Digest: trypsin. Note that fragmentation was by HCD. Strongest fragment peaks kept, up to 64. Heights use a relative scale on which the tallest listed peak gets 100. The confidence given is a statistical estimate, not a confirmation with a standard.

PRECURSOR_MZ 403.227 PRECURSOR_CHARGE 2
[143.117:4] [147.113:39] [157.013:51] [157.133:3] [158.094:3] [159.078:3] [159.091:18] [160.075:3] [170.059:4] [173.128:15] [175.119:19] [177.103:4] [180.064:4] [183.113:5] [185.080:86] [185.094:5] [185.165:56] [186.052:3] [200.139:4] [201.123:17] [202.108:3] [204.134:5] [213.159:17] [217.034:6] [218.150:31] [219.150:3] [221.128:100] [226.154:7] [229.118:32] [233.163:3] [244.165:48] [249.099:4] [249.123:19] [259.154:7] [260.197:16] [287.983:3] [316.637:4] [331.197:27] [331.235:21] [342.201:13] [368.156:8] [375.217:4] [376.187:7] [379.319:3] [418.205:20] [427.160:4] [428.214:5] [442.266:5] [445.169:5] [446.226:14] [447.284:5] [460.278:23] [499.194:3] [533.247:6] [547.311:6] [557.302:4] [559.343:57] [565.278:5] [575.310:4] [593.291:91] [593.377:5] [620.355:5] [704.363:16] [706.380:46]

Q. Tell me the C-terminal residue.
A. Lysine, K.

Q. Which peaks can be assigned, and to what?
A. 147.113: y(1) +K, 244.165: y(2) +P, 331.197: y(3) +S, 446.226: y(4) +D, 593.291: y(5) +F, 706.380: y(6) +L, 213.159: b(2) +VL, 226.154: y(2)-H2O, 428.214: y(4)-H2O, 185.165: a(2), 376.187: int LFD

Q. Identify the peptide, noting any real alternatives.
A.
#1 VLFDSPK 0.99